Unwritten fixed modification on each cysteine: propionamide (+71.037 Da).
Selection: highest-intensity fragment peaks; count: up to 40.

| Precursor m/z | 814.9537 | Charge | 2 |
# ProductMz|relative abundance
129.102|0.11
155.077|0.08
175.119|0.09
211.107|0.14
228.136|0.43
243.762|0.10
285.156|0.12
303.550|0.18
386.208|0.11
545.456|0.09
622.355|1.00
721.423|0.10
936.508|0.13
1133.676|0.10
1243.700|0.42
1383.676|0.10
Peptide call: VQGTPPIQSVVFSAAK, probable, 90%
Modifications: none
Chemical formula: C74H121N19O22
Monoisotopic mass: 1627.8934 Da
Precursor error: -0.3 ppm
Backbone bonds with an ion: 6 of 15
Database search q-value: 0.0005
From protein: Aminopeptidase NAALADL1 (NAALADL1, A6QPB7)
Order not shown by the fragments: V1-Q2, P5-I7, Q8-S9, V11-K16
What each peak is:
622.355,y6
721.423,y7
936.508,y9
1243.700,y12
228.136,b2
285.156,b3
386.208,b4
129.102,y1-H2O
211.107,b2-NH3

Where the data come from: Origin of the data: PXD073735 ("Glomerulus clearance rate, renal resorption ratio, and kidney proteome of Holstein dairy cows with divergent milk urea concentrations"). The specimen is from Bos taurus. The enzyme used for digestion was trypsin. The mass spectrometer used for acquisition was Q Exactive HF.